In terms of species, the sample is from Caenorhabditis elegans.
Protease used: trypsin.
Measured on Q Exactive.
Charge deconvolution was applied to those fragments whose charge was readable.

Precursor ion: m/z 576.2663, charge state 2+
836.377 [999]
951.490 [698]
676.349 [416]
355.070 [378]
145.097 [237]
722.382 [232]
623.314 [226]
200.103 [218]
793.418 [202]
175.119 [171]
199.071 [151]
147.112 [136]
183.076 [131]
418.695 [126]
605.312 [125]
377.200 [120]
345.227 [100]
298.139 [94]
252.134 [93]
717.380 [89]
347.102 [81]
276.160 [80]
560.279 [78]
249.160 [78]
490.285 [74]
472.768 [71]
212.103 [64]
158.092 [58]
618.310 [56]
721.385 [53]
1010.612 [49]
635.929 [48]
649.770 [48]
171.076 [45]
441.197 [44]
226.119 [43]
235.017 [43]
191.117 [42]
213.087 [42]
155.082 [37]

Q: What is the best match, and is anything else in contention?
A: ESVC(+57.02)ADLTEK
Confidence: secure

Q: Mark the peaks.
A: y(1) = 147.112 | b(2)-H2O = 199.071 | b(3)-H2O = 298.139 | internal C(+57.02)AD = 347.102 | y(3) = 377.200 | y(7)²⁺ = 418.695 | y(4) = 490.285 | y(5) = 605.312 | y(6) = 676.349 | y(7) = 836.377

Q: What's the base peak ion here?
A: The signal at m/z 836.377 corresponds to y(7), namely the last 7 residues (CADLTEK), charge 1+.

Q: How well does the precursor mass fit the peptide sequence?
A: A theoretical m/z of 576.2661 puts the error at +0.4 ppm.

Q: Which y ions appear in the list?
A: y1, y3, y4, y5, y6 and y7.

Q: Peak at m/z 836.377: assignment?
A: The peak at m/z 836.377 comes from y(7), that is, the last 7 residues (CADLTEK), charge 1+.